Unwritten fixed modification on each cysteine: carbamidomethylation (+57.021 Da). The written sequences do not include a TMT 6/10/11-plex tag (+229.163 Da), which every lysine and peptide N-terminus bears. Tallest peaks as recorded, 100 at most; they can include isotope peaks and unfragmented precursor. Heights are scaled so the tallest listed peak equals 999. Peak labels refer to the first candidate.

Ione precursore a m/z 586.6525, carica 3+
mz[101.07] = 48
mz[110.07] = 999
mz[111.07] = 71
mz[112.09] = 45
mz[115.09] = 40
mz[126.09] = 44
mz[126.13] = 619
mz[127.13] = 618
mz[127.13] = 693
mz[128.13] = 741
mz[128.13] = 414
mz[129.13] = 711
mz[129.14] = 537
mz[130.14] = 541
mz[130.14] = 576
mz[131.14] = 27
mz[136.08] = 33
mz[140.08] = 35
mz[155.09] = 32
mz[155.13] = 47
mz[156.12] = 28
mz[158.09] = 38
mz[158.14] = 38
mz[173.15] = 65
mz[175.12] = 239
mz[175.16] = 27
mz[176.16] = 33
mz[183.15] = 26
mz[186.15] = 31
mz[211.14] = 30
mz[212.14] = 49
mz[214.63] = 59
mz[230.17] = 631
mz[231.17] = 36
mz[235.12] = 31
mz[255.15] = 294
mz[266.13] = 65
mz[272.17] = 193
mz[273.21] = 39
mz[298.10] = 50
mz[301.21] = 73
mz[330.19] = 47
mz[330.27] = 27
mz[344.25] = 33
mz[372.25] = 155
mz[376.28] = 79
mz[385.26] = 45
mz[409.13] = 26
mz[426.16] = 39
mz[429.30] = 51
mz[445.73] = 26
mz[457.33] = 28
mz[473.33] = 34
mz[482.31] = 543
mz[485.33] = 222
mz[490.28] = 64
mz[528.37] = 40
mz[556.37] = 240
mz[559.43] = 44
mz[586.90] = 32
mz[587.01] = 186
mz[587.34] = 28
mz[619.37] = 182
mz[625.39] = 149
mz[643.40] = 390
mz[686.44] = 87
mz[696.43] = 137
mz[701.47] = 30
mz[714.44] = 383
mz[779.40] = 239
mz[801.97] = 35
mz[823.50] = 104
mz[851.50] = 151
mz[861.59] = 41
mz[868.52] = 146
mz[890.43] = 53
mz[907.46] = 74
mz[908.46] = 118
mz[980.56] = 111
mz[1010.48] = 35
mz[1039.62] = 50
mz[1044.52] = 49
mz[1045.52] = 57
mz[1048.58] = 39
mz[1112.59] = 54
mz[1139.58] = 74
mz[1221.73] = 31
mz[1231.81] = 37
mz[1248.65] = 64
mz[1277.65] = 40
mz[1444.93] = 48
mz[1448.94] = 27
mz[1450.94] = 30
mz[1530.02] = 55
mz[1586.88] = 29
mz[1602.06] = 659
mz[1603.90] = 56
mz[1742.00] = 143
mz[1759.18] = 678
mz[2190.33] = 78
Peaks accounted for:
| m/z | ion |
|---|---|
| 175.12 | y1 +R |
| 272.17 | y2 +P |
| 385.26 | y3 +L |
| 482.31 | y4 +P |
| 619.37 | y5 +H |
| 779.40 | y6 +C |
| 907.46 | y7 +Q |
| 1044.52 | y8 +H |
| 301.21 | b1 +A |
| 372.25 | b2 +A |
| 485.33 | b3 +L |
| 556.37 | b4 +A |
| 643.40 | b5 +S |
| 714.44 | b6 +A |
| 851.50 | b7 +H |
| 490.28 | b8 2+ +Q |
| 1139.58 | b9 +C |
| 158.09 | y1-NH3 |
| 255.15 | y2-NH3 |
| 890.43 | y7-NH3 |
| 625.39 | b5-H2O |
| 696.43 | b6-H2O |
| 273.21 | a1 |
| 344.25 | a2 |
| 457.33 | a3 |
| 528.37 | a4 |
| 686.44 | a6 |
| 823.50 | a7 |
| 183.15 | internal PL-CO |
| 211.14 | internal PL |
| 235.12 | internal HP |
| 266.13 | internal HQ |
| 298.10 | internal CH |
| 426.16 | internal HQC |
| 101.07 | imm Q |
| 110.07 | imm H |
| 112.09 | imm R-NH3 |
| 230.17 | cleaved tag |
| 126.13 | reporter |
| 127.13 | reporter |
| 127.13 | reporter |
| 128.13 | reporter |
| 128.13 | reporter |
| 129.13 | reporter |
| 129.14 | reporter |
| 130.14 | reporter |
| 130.14 | reporter |
| 131.14 | reporter |
| 111.07 | imm H 13C |
| 231.17 | cleaved tag 13C |
| 1045.52 | y8 13C |
Plausible peptides:
#1 AALASAHQCHPLPR: 0.99
PTMs: only the fixed ones; Precursor error: -0.1 ppm; Cleavages seen: 13 of 13; Protein match: Uridine-cytidine kinase-like 1 (UCKL1, Q9NWZ5); Location: 309-322; Taxon: Homo sapiens; Precursor neutral mass: 1756.936 Da; Order taken from the database: none

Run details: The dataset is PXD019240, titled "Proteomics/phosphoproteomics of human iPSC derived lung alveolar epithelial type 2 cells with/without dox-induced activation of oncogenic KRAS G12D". The sample originates from Homo sapiens. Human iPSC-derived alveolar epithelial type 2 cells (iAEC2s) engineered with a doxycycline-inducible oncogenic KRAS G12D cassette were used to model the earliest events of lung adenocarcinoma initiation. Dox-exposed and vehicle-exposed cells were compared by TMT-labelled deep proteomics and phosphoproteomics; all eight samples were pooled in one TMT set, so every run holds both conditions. Conditions of this sample: strain: iPSC line with NKX2-1 GFP and SFTPC tdTomato reporters; material: iPSC-derived alveolar epithelial type 2 cells; genotype: doxycycline-inducible KRAS G12D in AAVS1; extract: whole proteome; tmt mix: doxycycline vs vehicle. The enzyme used for digestion was trypsin. Measured on Q Exactive HF-X. Peaks come from MaxQuant's processed lists, in which most multiply charged fragments are given as 1+.